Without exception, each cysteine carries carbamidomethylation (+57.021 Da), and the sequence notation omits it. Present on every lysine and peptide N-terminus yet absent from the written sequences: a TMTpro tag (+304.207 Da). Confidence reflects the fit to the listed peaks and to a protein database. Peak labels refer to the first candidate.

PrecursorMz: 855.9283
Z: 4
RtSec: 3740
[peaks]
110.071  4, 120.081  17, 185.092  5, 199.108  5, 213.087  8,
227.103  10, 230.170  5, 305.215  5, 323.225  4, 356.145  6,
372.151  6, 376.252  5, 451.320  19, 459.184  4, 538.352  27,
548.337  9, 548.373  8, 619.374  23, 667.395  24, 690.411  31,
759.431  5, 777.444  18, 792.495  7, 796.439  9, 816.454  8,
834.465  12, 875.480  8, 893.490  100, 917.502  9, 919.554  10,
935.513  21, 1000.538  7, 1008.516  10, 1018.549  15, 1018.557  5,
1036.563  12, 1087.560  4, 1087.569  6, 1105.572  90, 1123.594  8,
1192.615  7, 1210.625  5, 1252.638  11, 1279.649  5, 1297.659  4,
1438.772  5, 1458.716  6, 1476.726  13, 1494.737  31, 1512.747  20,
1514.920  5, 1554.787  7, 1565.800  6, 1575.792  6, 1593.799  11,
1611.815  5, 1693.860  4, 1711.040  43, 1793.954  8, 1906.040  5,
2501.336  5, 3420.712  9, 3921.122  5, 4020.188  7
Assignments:
mz,ion
451.320,y(1) +K
538.352,y(2) +S
667.395,y(3) +E
796.439,y(4) +E
893.490,y(5) +P
1008.516,y(6) +D
1105.572,y(7) +P
1252.638,y(8) +F
376.252,b(1) +A
548.337,b(3) +TA
619.374,b(4) +A
690.411,b(5) +A
777.444,b(6) +S
834.465,b(7) +G
935.513,b(8) +T
1036.563,b(9) +T
1123.594,b(10) +S
1210.625,b(11) +S
1297.659,b(12) +S
1512.747,b(14) +NT
1611.815,b(15) +V
875.480,y(5)-H2O
1087.560,y(7)-H2O
759.431,b(6)-H2O
816.454,b(7)-H2O
917.502,b(8)-H2O
1018.549,b(9)-H2O
1192.615,b(11)-H2O
1279.649,b(12)-H2O
1494.737,b(14)-H2O
1593.799,b(15)-H2O
1693.860,b(16)-NH3
3420.712,parent
185.092,int(PD-CO)
199.108,int(PE-CO)
213.087,int(PD)
227.103,int(PE)
356.145,int(PEE)
372.151,int(AGQD)
120.081,immonium F
305.215,intact tag
Suggested sequence: ATAAASGTTSSSNTVVAGQDSFPDPEESK
Assignment confidence: 0.99
Modified residues: only the fixed ones
Formula: C131[13C]14H232N34[15N]4O56
Calculated monoisotopic mass: 3419.6825 Da
Matched intensity: 78%
Bond coverage: 21 of 28
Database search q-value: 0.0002

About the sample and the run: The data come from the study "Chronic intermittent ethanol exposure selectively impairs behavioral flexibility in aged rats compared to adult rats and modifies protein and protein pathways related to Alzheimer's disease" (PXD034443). Sample organism: Rattus norvegicus. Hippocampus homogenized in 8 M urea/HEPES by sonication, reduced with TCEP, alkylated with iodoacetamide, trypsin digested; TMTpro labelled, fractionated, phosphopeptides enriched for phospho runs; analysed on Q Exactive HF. Recorded for this sample: material: hippocampus; time: young adult (8 weeks old at start); tmt mix: ethanol gavage and water gavage rats; fraction: 13. Enzyme: trypsin. The data come from Q Exactive HF.